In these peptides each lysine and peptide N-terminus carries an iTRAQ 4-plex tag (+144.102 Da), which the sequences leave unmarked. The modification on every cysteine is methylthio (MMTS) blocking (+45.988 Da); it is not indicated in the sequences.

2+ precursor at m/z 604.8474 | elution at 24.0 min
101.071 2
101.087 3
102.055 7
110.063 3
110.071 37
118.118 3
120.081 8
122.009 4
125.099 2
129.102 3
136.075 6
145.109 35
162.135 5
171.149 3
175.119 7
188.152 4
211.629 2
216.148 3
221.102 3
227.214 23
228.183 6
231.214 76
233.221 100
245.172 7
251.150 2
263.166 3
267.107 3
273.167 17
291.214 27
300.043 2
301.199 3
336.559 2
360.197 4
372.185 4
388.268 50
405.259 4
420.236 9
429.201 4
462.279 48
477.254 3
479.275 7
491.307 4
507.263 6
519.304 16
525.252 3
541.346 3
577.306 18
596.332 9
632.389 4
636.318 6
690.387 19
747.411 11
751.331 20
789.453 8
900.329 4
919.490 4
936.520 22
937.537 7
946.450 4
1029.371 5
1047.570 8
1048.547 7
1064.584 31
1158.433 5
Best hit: QFVIDGNK
Posterior probability: 0.99
Mods: only the fixed ones
Elemental formula: C49[13C]6H89N13[15N]2O15
Matched intensity: 36%
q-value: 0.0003
Measured neutral mass: 1207.680 Da
Fragment annotation:
462.279: y3
145.109: cleaved tag
291.214: y1
936.520: y7
690.387: y5
577.306: y4
273.167: b1
519.304: b3
747.411: b5
420.236: b2
596.332: precursor-17^2
789.453: y6
120.081: Imm-F
245.172: a1
405.259: y2
491.307: a3
919.490: y7-17
632.389: b4
101.071: Imm-Q

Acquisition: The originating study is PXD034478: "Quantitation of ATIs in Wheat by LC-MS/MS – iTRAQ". Species listed for the study: Triticum aestivum and Triticum turgidum subsp. durum. The sample: material: wholemeal flour (grain); extract: total extractable protein (50% 1-propanol, Tris-HCl, DTT), tryptic peptides; itraq mix: control cultivar (114, 116) and ATI-silenced line (115, 117). The proteins underwent trypsin digestion. For these measurements the instrument was Q Exactive HF.